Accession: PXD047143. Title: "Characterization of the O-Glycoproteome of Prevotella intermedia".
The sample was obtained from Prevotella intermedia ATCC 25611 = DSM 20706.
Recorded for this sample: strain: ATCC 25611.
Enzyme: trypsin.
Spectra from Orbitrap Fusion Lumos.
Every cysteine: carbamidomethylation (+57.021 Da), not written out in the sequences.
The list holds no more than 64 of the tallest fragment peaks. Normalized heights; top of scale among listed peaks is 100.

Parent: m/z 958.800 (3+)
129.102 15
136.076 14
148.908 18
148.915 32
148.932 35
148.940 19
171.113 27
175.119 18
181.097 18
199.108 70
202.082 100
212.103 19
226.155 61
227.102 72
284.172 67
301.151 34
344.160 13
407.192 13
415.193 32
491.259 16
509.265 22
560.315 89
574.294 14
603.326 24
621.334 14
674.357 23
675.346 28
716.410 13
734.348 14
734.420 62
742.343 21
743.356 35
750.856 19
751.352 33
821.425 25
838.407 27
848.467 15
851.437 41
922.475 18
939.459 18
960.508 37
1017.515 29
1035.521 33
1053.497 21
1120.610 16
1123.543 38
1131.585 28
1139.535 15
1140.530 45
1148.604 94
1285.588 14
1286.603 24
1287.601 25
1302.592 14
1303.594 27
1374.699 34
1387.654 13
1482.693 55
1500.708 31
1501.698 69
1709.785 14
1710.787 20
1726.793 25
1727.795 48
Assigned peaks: 202.082 [b2]; 1148.604 [b11]; 560.315 [y6]; 227.102 [PE internal]; 199.108 [PE-CO internal]; 226.155 [PK internal]; 1482.693 [y14-H2O]; 1727.795 [y16 isotope]; 851.437 [b8]; 1123.543 [y11]; 301.151 [b3]; 1374.699 [b13]; 1035.521 [b10]; 751.352 [y14 2+ isotope]; 415.193 [b4]; 1500.708 [y14]; 1017.515 [b10-H2O]; 1131.585 [b11-NH3]; 171.113 [GI internal]; 821.425 [y8]; 1726.793 [y16]; 1287.601 [y12 isotope]; 1286.603 [y12]; 674.357 [y7]; 742.343 [y14-NH3 2+]; 1710.787 [y16-NH3 isotope]; 750.856 [y14 2+]; 212.103 [NP internal]; 922.475 [y9]; 175.119 [y1]; 1120.610 [a11]; 621.334 [PKPNPS internal]; 1285.588 [b25-NH3 2+]; 136.076 [Y immonium]; 1709.785 [y16-NH3]; 1387.654 [y13]
Best hit: SNVNPKPNPSLPEP(+15.99)TYSNTFNGTGGIR
Confidence: strong, 90%
Competing matches: none found
Modifications: oxidation on P14; Chemical formula: C124H192N36O43; Monoisotopic mass: 2873.3944 Da; Matched intensity: 63%; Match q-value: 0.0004; Measured neutral mass: 2873.378 Da